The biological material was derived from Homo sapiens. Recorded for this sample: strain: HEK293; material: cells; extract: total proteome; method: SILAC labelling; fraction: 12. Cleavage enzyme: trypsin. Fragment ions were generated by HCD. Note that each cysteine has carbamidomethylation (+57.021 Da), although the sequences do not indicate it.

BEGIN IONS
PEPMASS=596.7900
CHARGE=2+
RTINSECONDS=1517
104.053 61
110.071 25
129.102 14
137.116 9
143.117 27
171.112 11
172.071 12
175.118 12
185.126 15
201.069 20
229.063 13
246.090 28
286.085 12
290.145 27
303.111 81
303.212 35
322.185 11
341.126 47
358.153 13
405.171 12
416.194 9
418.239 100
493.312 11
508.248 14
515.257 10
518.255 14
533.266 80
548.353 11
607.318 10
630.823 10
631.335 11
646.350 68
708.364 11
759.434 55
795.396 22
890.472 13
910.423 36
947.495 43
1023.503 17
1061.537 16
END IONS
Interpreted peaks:
  104.05 M immonium
  129.10 y1-18
  172.07 internal NG
  229.06 b2-17
  246.09 b2
  286.09 b3-17
  303.11 b3
  303.21 y2
  416.19 internal NGML
  418.24 y3
  515.26 y4-18
  533.27 y4
  646.35 y5
  759.43 y6
  890.47 y7
  947.50 y8
  1061.54 y9
Top hit: MNGMLLN(deam)DRK
Est. probability: 0.99
Modifications: deamidation on N7
Calculated mass: 1191.5740 Da
Precursor error: -7.2 ppm
Matched intensity: 62%
Bond coverage: 8 of 9
Observed mass: 1191.565 Da
Residues the ladder does not order: R9-K10